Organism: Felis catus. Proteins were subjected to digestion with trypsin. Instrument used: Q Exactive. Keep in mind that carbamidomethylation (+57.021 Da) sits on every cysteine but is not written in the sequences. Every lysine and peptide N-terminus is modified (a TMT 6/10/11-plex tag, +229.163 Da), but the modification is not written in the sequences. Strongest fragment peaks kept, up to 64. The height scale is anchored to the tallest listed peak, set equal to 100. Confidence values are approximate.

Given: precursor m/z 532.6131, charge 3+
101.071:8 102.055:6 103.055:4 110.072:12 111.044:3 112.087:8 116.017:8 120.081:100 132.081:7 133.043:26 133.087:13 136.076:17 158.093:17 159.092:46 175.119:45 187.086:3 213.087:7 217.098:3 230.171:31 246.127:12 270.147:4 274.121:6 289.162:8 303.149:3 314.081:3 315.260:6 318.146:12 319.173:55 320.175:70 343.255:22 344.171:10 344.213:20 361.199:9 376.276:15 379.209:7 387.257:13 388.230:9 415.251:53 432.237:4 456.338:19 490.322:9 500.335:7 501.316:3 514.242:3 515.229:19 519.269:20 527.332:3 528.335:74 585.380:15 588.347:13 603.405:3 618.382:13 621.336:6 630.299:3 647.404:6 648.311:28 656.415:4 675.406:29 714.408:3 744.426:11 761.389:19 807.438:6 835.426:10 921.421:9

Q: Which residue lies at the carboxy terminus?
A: Residue: arginine (R).

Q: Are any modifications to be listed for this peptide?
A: None to report.

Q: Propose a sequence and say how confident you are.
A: NALFCLESAWR
Probability: 0.99

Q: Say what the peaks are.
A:
102.055 immonium E
112.087 immonium R-NH3
120.081 immonium F
133.043 immonium C(cam)
158.093 y1-NH3
159.092 immonium W
175.119 y1
230.171 cleaved tag
246.127 CL-CO internal
274.121 CL internal
344.171 y2-NH3
344.213 b1
361.199 y2
387.257 a2
415.251 b2
432.237 y3
500.335 a3
519.269 y4
528.335 b3
630.299 y5-H2O
647.404 a4
648.311 y5
675.406 b4
761.389 y6
807.438 a5
835.426 b5
921.421 y7

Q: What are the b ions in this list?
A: b1, b2, b3, b4 and b5.

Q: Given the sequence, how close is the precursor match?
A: Referenced to the computed m/z of 532.6116, the error is +2.9 ppm.

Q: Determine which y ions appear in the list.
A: y1, y2, y3, y4, y5, y6 and y7.